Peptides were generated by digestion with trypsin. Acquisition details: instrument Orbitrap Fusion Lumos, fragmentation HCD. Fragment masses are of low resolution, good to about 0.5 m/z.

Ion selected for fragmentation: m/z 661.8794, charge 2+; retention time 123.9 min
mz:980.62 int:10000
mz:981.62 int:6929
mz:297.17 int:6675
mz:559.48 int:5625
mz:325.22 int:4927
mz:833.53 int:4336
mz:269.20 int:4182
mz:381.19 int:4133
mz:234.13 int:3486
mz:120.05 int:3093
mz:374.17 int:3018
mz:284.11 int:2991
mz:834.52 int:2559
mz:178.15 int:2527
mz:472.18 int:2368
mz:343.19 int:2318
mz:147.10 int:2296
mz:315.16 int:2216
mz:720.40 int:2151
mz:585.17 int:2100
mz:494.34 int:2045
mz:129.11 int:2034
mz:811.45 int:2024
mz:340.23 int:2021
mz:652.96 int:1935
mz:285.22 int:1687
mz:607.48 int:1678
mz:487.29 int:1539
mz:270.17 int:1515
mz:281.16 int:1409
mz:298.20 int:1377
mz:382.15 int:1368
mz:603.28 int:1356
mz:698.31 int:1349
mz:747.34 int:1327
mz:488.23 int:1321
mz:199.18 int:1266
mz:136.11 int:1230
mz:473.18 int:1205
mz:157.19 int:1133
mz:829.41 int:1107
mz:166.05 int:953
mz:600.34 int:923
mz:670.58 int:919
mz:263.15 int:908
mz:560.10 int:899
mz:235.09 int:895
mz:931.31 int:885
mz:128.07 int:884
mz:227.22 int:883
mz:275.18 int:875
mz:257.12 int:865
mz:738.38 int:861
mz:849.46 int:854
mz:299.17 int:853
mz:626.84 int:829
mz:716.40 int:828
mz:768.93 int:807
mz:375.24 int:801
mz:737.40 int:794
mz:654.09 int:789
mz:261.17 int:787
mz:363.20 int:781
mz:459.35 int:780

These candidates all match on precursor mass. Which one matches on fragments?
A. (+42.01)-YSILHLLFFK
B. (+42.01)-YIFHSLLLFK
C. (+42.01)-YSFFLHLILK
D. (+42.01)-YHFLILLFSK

D, (+42.01)-YHFLILLFSK. Looking at matched b and y ions, we get 4 for A, 4 for B, 2 for C and 14 for D.

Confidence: 85%
Assigned peaks: 120.05 (imm. F) | 129.11 (y1-H2O) | 136.11 (imm. Y) | 147.10 (y1) | 178.15 (a1) | 234.13 (y2) | 315.16 (a2) | 343.19 (b2) | 363.20 (y3-H2O) | 381.19 (y3) | 382.15 (y3 13C) | 472.18 (b3-H2O) | 494.34 (y4) | 559.48 (y9^2) | 585.17 (b4-H2O) | 603.28 (b4) | 607.48 (y5) | 652.96 (p-H2O^2) | 698.31 (b5-H2O) | 716.40 (b5) | 720.40 (y6) | 811.45 (b6-H2O) | 829.41 (b6) | 833.53 (y7) | 834.52 (y7 13C) | 980.62 (y8) | 981.62 (y8 13C)